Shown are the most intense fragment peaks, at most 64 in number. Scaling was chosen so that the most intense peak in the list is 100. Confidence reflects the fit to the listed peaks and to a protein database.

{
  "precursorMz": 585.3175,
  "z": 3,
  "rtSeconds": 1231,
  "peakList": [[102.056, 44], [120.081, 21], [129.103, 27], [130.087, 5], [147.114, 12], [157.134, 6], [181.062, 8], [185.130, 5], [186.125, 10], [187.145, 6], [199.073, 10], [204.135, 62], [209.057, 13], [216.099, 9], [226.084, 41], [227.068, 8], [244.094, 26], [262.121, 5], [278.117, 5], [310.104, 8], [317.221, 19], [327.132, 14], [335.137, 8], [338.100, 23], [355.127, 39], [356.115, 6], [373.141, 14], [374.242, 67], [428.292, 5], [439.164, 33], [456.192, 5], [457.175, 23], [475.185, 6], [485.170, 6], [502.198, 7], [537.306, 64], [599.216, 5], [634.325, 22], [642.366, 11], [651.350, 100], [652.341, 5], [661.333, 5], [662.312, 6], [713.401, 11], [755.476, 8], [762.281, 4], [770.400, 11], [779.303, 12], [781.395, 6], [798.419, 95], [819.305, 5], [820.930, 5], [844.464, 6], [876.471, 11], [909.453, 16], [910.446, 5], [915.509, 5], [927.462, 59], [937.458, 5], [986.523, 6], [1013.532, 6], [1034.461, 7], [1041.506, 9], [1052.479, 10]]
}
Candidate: LTGALADVHYAPTPTAR (confidence 0.90)
Chemical formula: C78H124N22O24
Bonds covered: 6 of 16
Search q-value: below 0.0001
Source protein: UDP-N-acetylglucosamine 2-epimerase (non-hydrolyzing) (DEACI_0363, A0A8S0XAE5)
Protein positions: 141-157
Fragment annotation:
713.40: y7+
642.37: y6+
770.40: y15++
876.47: y8+
1013.53: y9+
187.15: a2+
820.93: y16++
Apparently also in the isolation window: ENEFNYGLGK (2+), giving y1+ 147.11, y2+ 204.14, b2+ 244.09, y3+ 317.22, b3+ 373.14, y4+ 374.24, y5+ 537.31, y6+ 651.35, y7+ 798.42, y9+ 1041.51

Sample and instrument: organism=Acididesulfobacillus acetoxydans. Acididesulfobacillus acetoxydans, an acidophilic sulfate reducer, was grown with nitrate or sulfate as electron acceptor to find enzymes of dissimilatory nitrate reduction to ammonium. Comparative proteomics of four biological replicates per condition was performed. The enzyme used for digestion was trypsin. Measured on Orbitrap Exploris 480 (HCD).